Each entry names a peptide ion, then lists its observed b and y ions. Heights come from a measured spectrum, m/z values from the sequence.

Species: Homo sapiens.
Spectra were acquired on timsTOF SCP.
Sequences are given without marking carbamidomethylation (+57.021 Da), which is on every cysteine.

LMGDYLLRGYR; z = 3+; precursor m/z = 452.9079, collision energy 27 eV
- 338.182 | 452 y2
- 395.204 | 199 y3
- 470.772 | 958 y7²⁺
- 556.796 | 1000 y9²⁺
- 622.316 | 506 y10²⁺
- 664.389 | 259 y5

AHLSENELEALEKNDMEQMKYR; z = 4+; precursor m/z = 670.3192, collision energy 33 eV
- 299.163 | 657 y4²⁺
- 322.187 | 374 b3
- 338.182 | 556 y2
- 391.177 | 909 b7²⁺
- 409.219 | 1000 b4
- 447.719 | 849 b8²⁺
- 466.277 | 1000 y3
- 512.241 | 950 b9²⁺
- 538.262 | 444 b5
- 547.759 | 808 b10²⁺
- 597.318 | 556 y4
- 607.768 | 889 y9²⁺
- 652.305 | 293 b6
- 671.816 | 879 y10²⁺
- 725.376 | 444 y5
- 736.337 | 545 y11²⁺
- 781.348 | 980 b7
- 792.879 | 212 y12²⁺
- 828.398 | 535 y13²⁺
- 854.419 | 414 y6
- 892.919 | 515 y14²⁺
- 894.432 | 697 b8
- 949.461 | 596 y15²⁺
- 985.459 | 505 y7
- 1023.474 | 808 b9
- 1041.476 | 404 b18²⁺
- 1094.511 | 232 b10
- 1100.486 | 212 y8
- 1214.529 | 121 y9

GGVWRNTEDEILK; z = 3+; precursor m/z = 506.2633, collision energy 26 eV
- 260.197 | 266 y2
- 373.281 | 260 y3
- 386.198 | 487 b7²⁺
- 502.324 | 374 y4
- 559.296 | 1000 y9²⁺
- 617.350 | 437 y5
- 652.336 | 772 y10²⁺
- 670.342 | 158 b6
- 701.870 | 354 y11²⁺
- 730.381 | 348 y12²⁺
- 746.393 | 272 y6
- 771.390 | 279 b7

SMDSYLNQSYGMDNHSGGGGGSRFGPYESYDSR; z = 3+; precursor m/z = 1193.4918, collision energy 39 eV
- 219.080 | 560 b2
- 262.151 | 270 y2
- 334.107 | 580 b3
- 421.139 | 520 b4
- 460.193 | 600 y7²⁺
- 584.202 | 480 b5
- 627.273 | 520 y5
- 697.286 | 620 b6
- 811.329 | 350 b7
- 986.930 | 530 y19²⁺
- 1043.952 | 740 y20²⁺
- 1101.465 | 480 y21²⁺
- 1195.496 | 1000 y23²⁺

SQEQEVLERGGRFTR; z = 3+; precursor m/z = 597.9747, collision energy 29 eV
- 216.098 | 537 b2
- 345.140 | 114 b3
- 347.193 | 332 y6²⁺
- 423.235 | 423 y3
- 425.244 | 1000 y7²⁺
- 489.765 | 360 y8²⁺
- 546.307 | 869 y9²⁺
- 550.273 | 246 b9²⁺
- 595.841 | 583 y10²⁺
- 602.242 | 571 b5
- 660.363 | 309 y11²⁺
- 685.345 | 274 b12²⁺
- 693.379 | 131 y6
- 701.310 | 189 b6
- 724.392 | 714 y12²⁺
- 758.879 | 680 b13²⁺
- 788.913 | 943 y13²⁺
- 814.394 | 337 b7
- 849.480 | 114 y7

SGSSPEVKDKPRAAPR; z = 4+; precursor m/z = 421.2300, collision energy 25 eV
- 272.172 | 431 y2
- 334.204 | 319 y6²⁺
- 398.251 | 458 y7²⁺
- 455.764 | 314 y8²⁺
- 519.812 | 452 y9²⁺
- 569.346 | 1000 y10²⁺
- 570.347 | 314 y5
- 633.867 | 314 y11²⁺
- 667.400 | 128 y6
- 682.394 | 346 y12²⁺

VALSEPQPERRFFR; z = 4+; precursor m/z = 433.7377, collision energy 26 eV
- 391.233 | 535 y5²⁺
- 469.256 | 1000 y3
- 504.280 | 472 y7²⁺
- 554.293 | 292 b10²⁺
- 568.310 | 431 y8²⁺
- 597.324 | 486 b6
- 616.836 | 201 y9²⁺
- 681.357 | 285 y10²⁺
- 724.873 | 257 y11²⁺
- 725.383 | 472 b7
- 1007.553 | 62 y7

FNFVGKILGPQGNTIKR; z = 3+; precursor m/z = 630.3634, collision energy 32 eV
- 262.119 | 941 b2
- 303.214 | 465 y2
- 344.709 | 319 y6²⁺
- 409.187 | 390 b3
- 416.298 | 240 y3
- 457.264 | 1000 y8²⁺
- 485.775 | 339 y9²⁺
- 508.255 | 35 b4
- 517.346 | 272 y4
- 542.317 | 295 y10²⁺
- 565.277 | 110 b5
- 598.859 | 205 y11²⁺
- 601.340 | 366 b11²⁺
- 631.389 | 276 y5
- 662.907 | 315 y12²⁺
- 686.872 | 177 b13²⁺
- 688.410 | 480 y6
- 691.417 | 752 y13²⁺
- 693.372 | 185 b6
- 737.396 | 374 b14²⁺
- 740.952 | 185 y14²⁺
- 806.456 | 209 b7
- 814.486 | 492 y15²⁺
- 816.469 | 35 y7
- 871.507 | 209 y16²⁺
- 913.521 | 91 y8
- 970.543 | 358 y9
- 976.561 | 35 b9
- 1083.627 | 181 y10

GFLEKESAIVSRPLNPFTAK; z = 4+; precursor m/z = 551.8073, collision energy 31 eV
- 205.097 | 538 b2
- 218.150 | 424 y2
- 318.181 | 462 b3
- 319.198 | 629 y3
- 444.253 | 371 y8²⁺
- 447.224 | 462 b4
- 563.319 | 333 y5
- 565.819 | 720 y10²⁺
- 575.319 | 136 b5
- 615.354 | 341 y11²⁺
- 671.896 | 742 y12²⁺
- 704.361 | 326 b6
- 707.414 | 273 y13²⁺
- 750.930 | 1000 y14²⁺
- 815.452 | 705 y15²⁺
- 862.430 | 83 b8
- 975.515 | 288 b9

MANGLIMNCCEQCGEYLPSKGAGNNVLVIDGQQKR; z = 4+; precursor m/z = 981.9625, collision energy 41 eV
- 374.149 | 727 b4
- 431.272 | 465 y3
- 487.233 | 657 b5
- 528.812 | 737 y9²⁺
- 600.317 | 788 b6
- 616.353 | 202 y5
- 692.389 | 525 y12²⁺
- 720.900 | 111 y13²⁺
- 731.358 | 414 b7
- 731.379 | 576 y6
- 844.464 | 545 y7
- 848.976 | 636 y16²⁺
- 941.019 | 1000 y18²⁺
- 943.532 | 414 y8

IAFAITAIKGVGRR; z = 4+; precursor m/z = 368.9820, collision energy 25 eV
- 331.220 | 584 y2
- 336.717 | 818 y6²⁺
- 388.242 | 584 y3
- 393.259 | 727 y7²⁺
- 465.295 | 299 b9²⁺
- 479.301 | 766 y9²⁺
- 487.310 | 636 y4
- 535.843 | 364 y10²⁺
- 544.331 | 390 y5
- 571.362 | 1000 y11²⁺
- 672.426 | 545 y6
- 785.510 | 493 y7